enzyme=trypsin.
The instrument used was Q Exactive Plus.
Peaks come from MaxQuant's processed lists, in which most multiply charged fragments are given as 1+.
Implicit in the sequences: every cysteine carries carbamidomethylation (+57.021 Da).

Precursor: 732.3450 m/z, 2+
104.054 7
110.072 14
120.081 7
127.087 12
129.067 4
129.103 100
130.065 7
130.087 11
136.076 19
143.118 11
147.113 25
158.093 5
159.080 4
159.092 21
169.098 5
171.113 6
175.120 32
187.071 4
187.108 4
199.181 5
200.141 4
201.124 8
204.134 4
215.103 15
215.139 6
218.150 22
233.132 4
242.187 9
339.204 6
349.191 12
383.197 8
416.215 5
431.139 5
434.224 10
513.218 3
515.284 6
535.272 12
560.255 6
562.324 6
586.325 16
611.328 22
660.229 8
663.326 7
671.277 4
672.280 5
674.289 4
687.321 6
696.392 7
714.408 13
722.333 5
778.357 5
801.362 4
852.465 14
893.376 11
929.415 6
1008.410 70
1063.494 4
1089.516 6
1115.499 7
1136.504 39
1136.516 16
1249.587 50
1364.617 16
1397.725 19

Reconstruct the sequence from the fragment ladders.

The uncharged mass of the precursor at m/z 732.3450 (2+) is 1462.675 Da.

y ions read from the C-terminal end; the starting point is water plus a proton (19.018):
y1 147.113: +128.095 = K
y2 218.150: +71.037 = A
y3 349.191: +131.041 = M
y4 535.272: +186.081 = W
y5 663.326: +128.054 = Q
y6 778.357: +115.031 = D
y7 893.376: +115.019 = D
y8 1008.410: +115.034 = D
y9 1136.504: +128.094 = K
y10 1249.587: +113.083 = L/I
y11 1364.617: +115.030 = D
Delta mass, final y ion to intact peptide (MH+): 99.07 = V

The b ladder begins at 1.007 (a proton) and is read from the N-terminus:
b2 215.103: +214.096 = a gap that could be D + V
b(n) 801.362: +586.259 = unidentified residues
b(n) 929.415: +128.053 = Q
b(n) 1115.499: +186.084 = W
From the final b ion to the whole peptide (MH+ minus water): 330.17 = unidentified residues

Calculated mass 1462.676 Da; matched peptide VDLKDDDQWMAK. The ladders do not distinguish L from I.

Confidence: 99%
Fragment annotation: {"104.05": "M immonium", "129.10": "y1-H2O+", "130.09": "y1-NH3+", "147.11": "y1+", "159.09": "W immonium", "187.11": "a2+", "200.14": "y2-H2O+", "201.12": "y2-NH3+", "215.10": "b2+", "218.15": "y2+", "242.19": "int. LK", "349.19": "y3+", "535.27": "y4+", "663.33": "y5+", "778.36": "y6+", "801.36": "b7+", "893.38": "y7+", "929.42": "b8+", "1008.41": "y8+", "1115.50": "b9+", "1136.50": "y9+", "1249.59": "y10+", "1364.62": "y11+"}